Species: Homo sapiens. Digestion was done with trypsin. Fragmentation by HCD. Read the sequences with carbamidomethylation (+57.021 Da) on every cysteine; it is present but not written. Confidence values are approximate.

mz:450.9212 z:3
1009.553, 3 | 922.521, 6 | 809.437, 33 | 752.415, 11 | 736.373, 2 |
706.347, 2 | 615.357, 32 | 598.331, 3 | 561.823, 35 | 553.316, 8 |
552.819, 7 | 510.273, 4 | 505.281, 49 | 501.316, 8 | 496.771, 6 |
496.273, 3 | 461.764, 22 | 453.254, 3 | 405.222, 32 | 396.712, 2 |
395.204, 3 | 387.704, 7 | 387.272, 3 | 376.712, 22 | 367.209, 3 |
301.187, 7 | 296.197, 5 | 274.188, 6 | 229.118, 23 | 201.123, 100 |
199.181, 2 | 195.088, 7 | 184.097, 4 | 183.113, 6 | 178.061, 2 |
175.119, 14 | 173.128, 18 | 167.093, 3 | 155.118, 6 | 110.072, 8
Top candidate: N(+0.98)LLSLGHNNIVR
Match probability: 99%
Other contenders: nothing close
PTMs: deamidation on N1 | Calculated monoisotopic mass: 1349.7415 Da | Share of listed intensity explained: 87% | Measured neutral mass: 1349.742 Da
Peak annotations:
1009.553, 3 (y9) | 922.521, 6 (y8) | 809.437, 33 (y7) | 752.415, 11 (y6) | 736.373, 2 (none) |
706.347, 2 (none) | 615.357, 32 (y5) | 598.331, 3 (y5-17) | 561.823, 35 (y10(2+)) | 553.316, 8 (y10-18(2+) isotope) |
552.819, 7 (y10-18(2+)) | 510.273, 4 (none) | 505.281, 49 (y9(2+)) | 501.316, 8 (y4) | 496.771, 6 (y9-17(2+)) |
496.273, 3 (y9-18(2+)) | 461.764, 22 (y8(2+)) | 453.254, 3 (y8-17(2+)) | 405.222, 32 (y7(2+)) | 396.712, 2 (y7-17(2+)) |
395.204, 3 (int SLGH) | 387.704, 7 (none) | 387.272, 3 (y3) | 376.712, 22 (y6(2+)) | 367.209, 3 (none) |
301.187, 7 (none) | 296.197, 5 (none) | 274.188, 6 (y2) | 229.118, 23 (b2) | 201.123, 100 (a2) |
199.181, 2 (none) | 195.088, 7 (int GH) | 184.097, 4 (none) | 183.113, 6 (none) | 178.061, 2 (none) |
175.119, 14 (y1) | 173.128, 18 (none) | 167.093, 3 (int GH-28) | 155.118, 6 (none) | 110.072, 8 (immonium H)